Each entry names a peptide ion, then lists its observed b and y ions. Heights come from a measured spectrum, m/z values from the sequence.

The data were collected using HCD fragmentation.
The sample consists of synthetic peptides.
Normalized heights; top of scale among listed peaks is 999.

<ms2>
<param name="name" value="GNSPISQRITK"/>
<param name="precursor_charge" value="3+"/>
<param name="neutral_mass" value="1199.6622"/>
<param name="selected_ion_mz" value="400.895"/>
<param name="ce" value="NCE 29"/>
<mz_array>147.113 172.072 248.160 259.104 323.206 366.722 423.264 471.790 515.306 517.346 732.436 845.520</mz_array>
<intensity_array>178 395 105 84 45 466 479 999 371 24 939 274</intensity_array>
<ion>"y1" "b2" "y2" "b3" "y5++" "y6++" "y7++" "y8++" "y9++" "y4" "y6" "y7"</ion>
</ms2>

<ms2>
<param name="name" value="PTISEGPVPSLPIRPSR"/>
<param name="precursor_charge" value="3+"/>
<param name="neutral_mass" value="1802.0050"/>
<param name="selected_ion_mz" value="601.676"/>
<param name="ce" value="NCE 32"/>
<mz_array>175.119 199.108 312.192 359.204 363.224 399.224 511.809 528.266 561.343 585.288 609.870 638.380 702.902 746.418 781.409 802.960 853.483 1022.611</mz_array>
<intensity_array>85 342 54 43 15 71 287 29 22 31 314 790 286 999 24 556 297 53</intensity_array>
<ion>"y1" "b2" "b3" "y3" "y6++" "b4" "y9++" "b5" "y10++" "b6" "y11++" "y12++" "y13++" "y14++" "b8" "y15++" "y16++" "y9"</ion>
</ms2>

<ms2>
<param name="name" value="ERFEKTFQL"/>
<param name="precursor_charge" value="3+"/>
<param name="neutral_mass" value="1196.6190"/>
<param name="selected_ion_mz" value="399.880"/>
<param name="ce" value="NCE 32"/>
<mz_array>132.102 286.151 396.206 469.740 562.262 690.357 791.405</mz_array>
<intensity_array>999 202 112 124 560 377 84</intensity_array>
<ion>"y1" "b2" "b6++" "b7++" "b4" "b5" "b6"</ion>
</ms2>

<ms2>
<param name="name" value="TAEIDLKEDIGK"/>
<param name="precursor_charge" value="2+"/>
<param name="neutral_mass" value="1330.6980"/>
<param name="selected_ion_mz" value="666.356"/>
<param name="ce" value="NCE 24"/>
<mz_array>147.113 173.092 204.134 302.135 317.218 515.793 530.246 561.288 580.314 593.304 615.832 689.383 917.494 1015.494 1030.578</mz_array>
<intensity_array>824 859 489 763 640 373 519 543 826 335 273 322 999 511 469</intensity_array>
<ion>"y1" "b2" "y2" "b3" "y3" "y9++" "b5" "y5" "y10++" "b11++" "y11++" "y6" "y8" "b9" "y9"</ion>
</ms2>

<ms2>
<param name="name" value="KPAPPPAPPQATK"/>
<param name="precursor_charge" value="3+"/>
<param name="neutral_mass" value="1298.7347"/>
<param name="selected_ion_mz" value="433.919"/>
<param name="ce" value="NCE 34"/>
<mz_array>147.113 197.626 226.155 246.152 248.160 272.658 294.679 297.192 319.198 321.184 330.197 394.245 447.256 453.756 491.298 544.309 586.327 588.350 641.362 659.388 712.399 809.452 906.504</mz_array>
<intensity_array>67 137 36 337 36 57 47 313 93 276 25 999 64 8 355 516 7 22 855 226 67 71 7</intensity_array>
<ion>"y1" "b4++" "b2" "b5++" "y2" "y5++" "b6++" "b3" "y3" "y6++" "b7++" "b4" "y4" "y9++" "b5" "y5" "y12++" "b6" "y6" "b7" "y7" "y8" "y9"</ion>
</ms2>

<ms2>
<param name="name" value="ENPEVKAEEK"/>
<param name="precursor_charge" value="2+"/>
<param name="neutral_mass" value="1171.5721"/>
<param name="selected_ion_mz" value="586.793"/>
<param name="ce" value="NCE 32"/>
<mz_array>147.113 244.093 276.155 405.198 449.219 465.251 476.235 522.272 604.330 703.398 832.441 897.431 929.494 1026.474</mz_array>
<intensity_array>127 175 117 18 13 999 140 98 138 206 96 36 550 20</intensity_array>
<ion>"y1" "b2" "y2" "y3" "b8++" "y8++" "y4" "y9++" "y5" "y6" "y7" "b8" "y8" "b9"</ion>
</ms2>

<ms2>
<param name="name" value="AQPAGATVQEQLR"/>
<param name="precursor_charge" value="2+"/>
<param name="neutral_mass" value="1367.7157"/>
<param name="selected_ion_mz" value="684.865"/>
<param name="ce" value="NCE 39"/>
<mz_array>175.119 200.103 288.203 297.156 386.719 416.262 425.214 496.251 501.272 536.791 545.304 585.317 673.363 772.431 873.479 944.516 1001.537 1072.575 1169.627</mz_array>
<intensity_array>467 926 130 493 6 328 7 5 4 3 213 87 424 348 519 192 960 700 999</intensity_array>
<ion>"y1" "b2" "y2" "b3" "y6++" "y3" "b5" "b6" "y9++" "y10++" "y4" "y11++" "y5" "y6" "y7" "y8" "y9" "y10" "y11"</ion>
</ms2>